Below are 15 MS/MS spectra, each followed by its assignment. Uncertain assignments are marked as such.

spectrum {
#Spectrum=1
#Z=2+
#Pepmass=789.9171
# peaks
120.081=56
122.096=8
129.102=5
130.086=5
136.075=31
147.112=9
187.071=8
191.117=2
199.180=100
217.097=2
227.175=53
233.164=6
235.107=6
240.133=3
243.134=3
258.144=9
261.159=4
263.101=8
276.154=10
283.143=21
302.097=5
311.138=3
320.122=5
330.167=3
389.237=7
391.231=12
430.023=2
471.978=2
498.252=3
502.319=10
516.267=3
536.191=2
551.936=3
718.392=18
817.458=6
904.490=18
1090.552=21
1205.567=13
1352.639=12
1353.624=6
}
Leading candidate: ILFDGESVSELIEK (confidence 0.99)
Modifications: none
Theoretical neutral mass: 1577.8189 Da
Residues whose order the peaks leave open: G5-E6, S9-E10
Explained peaks:
  147.112 y1
  276.154 y2
  389.237 y3
  502.319 y4
  718.392 y6
  817.458 y7
  904.490 y8
  1090.552 y10
  1205.567 y11
  1352.639 y12
  227.175 b2
  129.102 y1-H2O
  130.086 y1-NH3
  258.144 y2-H2O
  199.180 a2
  187.071 int. GE
  233.164 int. LF-CO
  235.107 int. FD-CO
  243.134 int. EL
  261.159 int. LF
  263.101 int. FD
  302.097 int. DGE
  320.122 int. FDG
  120.081 imm(F)

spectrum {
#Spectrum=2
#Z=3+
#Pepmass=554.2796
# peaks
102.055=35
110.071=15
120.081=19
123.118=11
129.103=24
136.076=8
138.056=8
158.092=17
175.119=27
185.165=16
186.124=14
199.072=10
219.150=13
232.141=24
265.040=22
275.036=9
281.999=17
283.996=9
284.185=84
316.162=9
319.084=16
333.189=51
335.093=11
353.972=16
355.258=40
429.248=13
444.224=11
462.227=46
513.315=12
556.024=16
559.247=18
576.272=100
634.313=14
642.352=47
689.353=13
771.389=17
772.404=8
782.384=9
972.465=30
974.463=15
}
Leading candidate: IRGVSEESNLNETGR (confidence 0.99)
Modifications: none
Theoretical neutral mass: 1659.8176 Da
Residues whose order the peaks leave open: I1-S5, S8-N9
Explained peaks:
  175.119 y1
  232.141 y2
  333.189 y3
  462.227 y4
  576.272 y5
  689.353 y6
  513.315 b5
  642.352 b6
  771.389 b7
  972.465 b9
  158.092 y1-NH3
  316.162 y3-NH3
  444.224 y4-H2O
  559.247 y5-NH3
  102.055 imm(E)

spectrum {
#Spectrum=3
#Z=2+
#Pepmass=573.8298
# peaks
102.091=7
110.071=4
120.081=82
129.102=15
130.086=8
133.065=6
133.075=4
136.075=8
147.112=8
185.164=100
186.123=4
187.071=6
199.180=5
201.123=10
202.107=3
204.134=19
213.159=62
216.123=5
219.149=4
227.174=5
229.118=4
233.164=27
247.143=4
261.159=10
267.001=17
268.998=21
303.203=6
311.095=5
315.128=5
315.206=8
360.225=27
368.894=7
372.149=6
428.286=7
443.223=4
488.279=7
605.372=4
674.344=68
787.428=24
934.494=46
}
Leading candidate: LVFLGEQGVGK (confidence 0.99)
Modifications: none
Theoretical neutral mass: 1145.6445 Da
Residues whose order the peaks leave open: L1-V2, G5-E6
Explained peaks:
  147.112 y1
  204.134 y2
  303.203 y3
  488.279 y5
  674.344 y7
  934.494 y9
  213.159 b2
  360.225 b3
  787.428 b7
  129.102 y1-H2O
  130.086 y1-NH3
  186.123 y2-H2O
  185.164 a2
  187.071 int. GE
  219.149 int. VF-CO
  233.164 int. FL-CO
  247.143 int. VF
  261.159 int. FL
  315.128 int. GEQ
  372.149 int. GEQG
  120.081 imm(F)

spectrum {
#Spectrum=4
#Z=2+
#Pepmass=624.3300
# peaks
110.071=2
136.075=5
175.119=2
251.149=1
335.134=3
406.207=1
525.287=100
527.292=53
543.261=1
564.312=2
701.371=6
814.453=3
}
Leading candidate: YGNVIHLFER (confidence 0.90)
Modifications: none
Theoretical neutral mass: 1246.6459 Da
Residues whose order the peaks leave open: Y1-N3, L7-E9
Explained peaks:
  175.119 y1
  564.312 y4
  701.371 y5
  814.453 y6
  335.134 b3
  110.071 imm(H)
  136.075 imm(Y)

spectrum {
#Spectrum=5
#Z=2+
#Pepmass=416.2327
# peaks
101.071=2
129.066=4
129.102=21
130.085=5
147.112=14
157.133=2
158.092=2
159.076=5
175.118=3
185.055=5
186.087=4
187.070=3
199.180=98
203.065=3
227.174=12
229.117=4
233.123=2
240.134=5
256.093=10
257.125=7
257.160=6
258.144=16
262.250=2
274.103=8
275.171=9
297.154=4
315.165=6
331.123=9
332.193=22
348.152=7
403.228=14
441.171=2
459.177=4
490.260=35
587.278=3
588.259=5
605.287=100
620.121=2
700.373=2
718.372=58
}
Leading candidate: ILDSAGQK (confidence 0.99)
Modifications: none
Theoretical neutral mass: 830.4498 Da
Residues whose order the peaks leave open: none
Explained peaks:
  147.112 y1
  275.171 y2
  332.193 y3
  403.228 y4
  490.260 y5
  605.287 y6
  718.372 y7
  227.174 b2
  129.102 y1-H2O
  130.085 y1-NH3
  257.160 y2-H2O
  258.144 y2-NH3
  315.165 y3-NH3
  587.278 y6-H2O
  588.259 y6-NH3
  199.180 a2
  129.066 int. AG
  158.092 int. GQ-CO
  159.076 int. SA
  185.055 int. DS-H2O
  186.087 int. GQ
  203.065 int. DS
  229.117 int. LD
  256.093 int. DSA-H2O
  257.125 int. AGQ
  274.103 int. DSA
  331.123 int. DSAG
  101.071 imm(Q)

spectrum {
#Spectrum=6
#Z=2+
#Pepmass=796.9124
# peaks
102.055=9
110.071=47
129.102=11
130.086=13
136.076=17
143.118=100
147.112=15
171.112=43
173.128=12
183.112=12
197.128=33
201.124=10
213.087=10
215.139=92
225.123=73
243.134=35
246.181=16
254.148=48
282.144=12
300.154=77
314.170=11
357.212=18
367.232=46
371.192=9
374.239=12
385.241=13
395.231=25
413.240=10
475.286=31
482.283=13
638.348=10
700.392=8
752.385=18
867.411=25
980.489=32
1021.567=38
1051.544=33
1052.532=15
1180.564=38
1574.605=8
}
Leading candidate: AVEIAEEEYVQKGK (confidence 0.75)
Explained peaks:
  147.112 y1
  980.489 y8
  1180.564 y10
  171.112 b2
  300.154 b3
  413.240 b4
  129.102 y1-H2O
  130.086 y1-NH3
  752.385 y13-H2O(2+)
  282.144 b3-H2O
  395.231 b4-H2O
  143.118 a2
  385.241 a4
  314.170 int. EIA
  102.055 imm(E)
  136.076 imm(Y)

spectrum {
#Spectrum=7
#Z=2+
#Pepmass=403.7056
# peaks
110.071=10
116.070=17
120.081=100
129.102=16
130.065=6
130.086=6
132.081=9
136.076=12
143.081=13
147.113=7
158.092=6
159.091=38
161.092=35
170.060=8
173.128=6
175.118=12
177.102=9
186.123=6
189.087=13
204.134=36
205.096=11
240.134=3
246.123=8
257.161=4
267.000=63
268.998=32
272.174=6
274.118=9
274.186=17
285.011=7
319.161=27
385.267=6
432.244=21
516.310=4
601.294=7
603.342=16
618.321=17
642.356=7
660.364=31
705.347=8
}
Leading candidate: TSWLDGK (confidence 0.95)
Modifications: none
Theoretical neutral mass: 805.3970 Da
Residues whose order the peaks leave open: T1-S2
Explained peaks:
  147.113 y1
  204.134 y2
  319.161 y3
  432.244 y4
  618.321 y5
  189.087 b2
  129.102 y1-H2O
  130.086 y1-NH3
  186.123 y2-H2O
  601.294 y5-NH3
  161.092 a2
  159.091 imm(W)

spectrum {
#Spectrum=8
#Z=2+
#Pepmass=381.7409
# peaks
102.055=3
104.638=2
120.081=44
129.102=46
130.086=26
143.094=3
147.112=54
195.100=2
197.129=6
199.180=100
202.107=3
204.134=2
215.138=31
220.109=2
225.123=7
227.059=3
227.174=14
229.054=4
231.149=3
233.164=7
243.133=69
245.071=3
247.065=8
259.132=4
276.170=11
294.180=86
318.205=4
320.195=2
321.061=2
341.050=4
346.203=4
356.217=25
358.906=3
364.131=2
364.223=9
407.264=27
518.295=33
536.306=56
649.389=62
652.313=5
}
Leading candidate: no peptide assigned

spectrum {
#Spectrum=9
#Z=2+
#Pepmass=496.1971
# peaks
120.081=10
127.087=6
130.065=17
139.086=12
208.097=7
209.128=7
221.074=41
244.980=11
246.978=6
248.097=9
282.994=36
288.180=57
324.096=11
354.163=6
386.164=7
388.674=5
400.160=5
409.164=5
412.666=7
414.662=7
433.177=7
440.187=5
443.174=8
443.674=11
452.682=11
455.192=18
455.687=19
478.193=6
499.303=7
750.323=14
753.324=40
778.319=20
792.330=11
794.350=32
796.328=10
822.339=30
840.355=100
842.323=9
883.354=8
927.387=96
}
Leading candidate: no confident match

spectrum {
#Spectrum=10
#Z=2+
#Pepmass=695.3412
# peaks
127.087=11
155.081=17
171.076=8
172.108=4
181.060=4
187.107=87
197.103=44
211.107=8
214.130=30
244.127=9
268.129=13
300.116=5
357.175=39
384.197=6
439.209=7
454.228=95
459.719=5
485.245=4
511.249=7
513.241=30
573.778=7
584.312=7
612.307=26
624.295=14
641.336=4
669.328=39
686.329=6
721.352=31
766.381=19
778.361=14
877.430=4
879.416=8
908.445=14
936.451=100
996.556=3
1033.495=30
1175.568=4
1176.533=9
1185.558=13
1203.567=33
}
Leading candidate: no reliable match

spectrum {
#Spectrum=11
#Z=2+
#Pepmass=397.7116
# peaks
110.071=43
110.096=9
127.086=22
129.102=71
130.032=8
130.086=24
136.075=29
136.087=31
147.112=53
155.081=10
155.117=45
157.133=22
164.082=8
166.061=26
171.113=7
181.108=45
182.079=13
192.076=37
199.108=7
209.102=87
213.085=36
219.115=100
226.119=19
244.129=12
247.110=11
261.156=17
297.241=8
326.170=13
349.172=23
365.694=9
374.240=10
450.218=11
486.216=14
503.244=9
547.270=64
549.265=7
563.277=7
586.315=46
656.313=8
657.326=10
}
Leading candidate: AHPDINK (confidence 0.60)
Explained peaks:
  147.112 y1
  261.156 y2
  374.240 y3
  586.315 y5
  209.102 b2
  129.102 y1-H2O
  130.086 y1-NH3
  244.129 y2-NH3
  181.108 a2
  326.170 int. PDI
  110.071 imm(H)

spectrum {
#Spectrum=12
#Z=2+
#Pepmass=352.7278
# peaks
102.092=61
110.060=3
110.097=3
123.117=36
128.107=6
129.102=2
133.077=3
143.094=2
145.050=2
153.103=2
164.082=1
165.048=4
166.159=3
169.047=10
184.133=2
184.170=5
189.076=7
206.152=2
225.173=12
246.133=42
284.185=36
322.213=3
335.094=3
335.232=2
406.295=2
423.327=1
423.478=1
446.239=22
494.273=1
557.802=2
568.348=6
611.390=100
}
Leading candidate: unknown

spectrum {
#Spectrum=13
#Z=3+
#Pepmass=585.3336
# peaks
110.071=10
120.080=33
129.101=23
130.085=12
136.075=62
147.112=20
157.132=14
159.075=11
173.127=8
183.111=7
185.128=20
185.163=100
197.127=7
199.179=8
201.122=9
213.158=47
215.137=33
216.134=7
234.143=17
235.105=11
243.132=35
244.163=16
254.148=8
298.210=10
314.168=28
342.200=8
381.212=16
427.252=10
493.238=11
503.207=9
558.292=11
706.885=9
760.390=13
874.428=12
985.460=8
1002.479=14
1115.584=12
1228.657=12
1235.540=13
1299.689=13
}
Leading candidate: DLIASHLVEAVPKFSK (confidence 0.80)
Explained peaks:
  147.112 y1
  234.143 y2
  381.212 y3
  342.200 b3
  129.101 y1-H2O
  130.085 y1-NH3
  216.134 y2-H2O
  201.122 a2
  110.071 imm(H)
  120.080 imm(F)

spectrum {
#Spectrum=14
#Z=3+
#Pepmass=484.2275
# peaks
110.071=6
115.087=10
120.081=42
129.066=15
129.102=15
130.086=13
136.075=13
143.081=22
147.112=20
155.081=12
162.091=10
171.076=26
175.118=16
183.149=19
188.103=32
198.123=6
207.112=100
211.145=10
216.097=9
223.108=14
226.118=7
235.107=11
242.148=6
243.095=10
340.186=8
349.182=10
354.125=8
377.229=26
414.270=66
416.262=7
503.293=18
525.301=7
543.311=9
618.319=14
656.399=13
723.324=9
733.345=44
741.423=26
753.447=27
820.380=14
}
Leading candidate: unidentified

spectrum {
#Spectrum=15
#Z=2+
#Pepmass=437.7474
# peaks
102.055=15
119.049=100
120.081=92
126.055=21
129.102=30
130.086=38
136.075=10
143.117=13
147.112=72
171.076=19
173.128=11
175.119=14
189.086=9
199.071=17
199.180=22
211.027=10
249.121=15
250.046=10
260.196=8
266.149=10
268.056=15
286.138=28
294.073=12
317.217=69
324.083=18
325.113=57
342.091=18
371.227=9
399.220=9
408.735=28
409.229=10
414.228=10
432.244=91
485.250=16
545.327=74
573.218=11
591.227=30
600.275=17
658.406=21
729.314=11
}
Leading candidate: ESLIDGIK (confidence 0.98)
Modifications: none
Theoretical neutral mass: 873.4807 Da
Residues whose order the peaks leave open: E1-S2
Explained peaks:
  147.112 y1
  260.196 y2
  317.217 y3
  432.244 y4
  545.327 y5
  658.406 y6
  129.102 y1-H2O
  130.086 y1-NH3
  199.071 b2-H2O
  102.055 a1
  189.086 a2
  286.138 int. IDG
  399.220 int. LIDG

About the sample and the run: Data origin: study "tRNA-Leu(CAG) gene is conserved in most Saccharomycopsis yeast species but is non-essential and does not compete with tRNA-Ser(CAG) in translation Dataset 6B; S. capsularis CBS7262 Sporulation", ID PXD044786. The sample derives from Saccharomycopsis capsularis. Enzymatic digestion was performed using trypsin. Which instrument? Q Exactive. Multiply charged fragments may be listed at their singly charged m/z, since the data were charge-deconvoluted.